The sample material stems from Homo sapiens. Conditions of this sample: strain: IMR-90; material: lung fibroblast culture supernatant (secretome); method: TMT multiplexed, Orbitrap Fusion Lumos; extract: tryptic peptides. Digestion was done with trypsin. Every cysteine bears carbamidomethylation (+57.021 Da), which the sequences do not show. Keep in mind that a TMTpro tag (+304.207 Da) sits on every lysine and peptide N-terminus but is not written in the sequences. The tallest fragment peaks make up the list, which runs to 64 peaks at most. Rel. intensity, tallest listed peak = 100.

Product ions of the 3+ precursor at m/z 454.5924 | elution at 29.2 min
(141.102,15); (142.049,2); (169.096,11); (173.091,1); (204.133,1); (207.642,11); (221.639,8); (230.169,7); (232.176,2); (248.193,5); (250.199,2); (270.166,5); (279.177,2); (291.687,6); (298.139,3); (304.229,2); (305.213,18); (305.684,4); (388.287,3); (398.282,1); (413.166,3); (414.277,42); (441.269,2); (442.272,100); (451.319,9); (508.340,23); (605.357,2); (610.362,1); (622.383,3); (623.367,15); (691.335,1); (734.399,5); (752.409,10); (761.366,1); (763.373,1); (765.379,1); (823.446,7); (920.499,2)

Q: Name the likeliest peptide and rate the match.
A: {"HPAEN(+0.98)GK": "near certain, 98%"}

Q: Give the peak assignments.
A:
y1+ 451.319
y2+ 508.340
y3+ 623.367
y4+ 752.409
y5+ 823.446
y6+ 920.499
b1+ 442.272
b1++ 221.639
b2++ 270.166
b3+ 610.362
b3++ 305.684
y3-H2O+ 605.357
y4-H2O+ 734.399
a1+ 414.277
int(PA-CO) 141.102
int(PA) 169.096
int(PAE) 298.139
int(PAEN(+0.98)) 413.166
tag ion 305.213

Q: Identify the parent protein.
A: Beta-2-microglobulin (B2M, P61769), residues 33 to 39.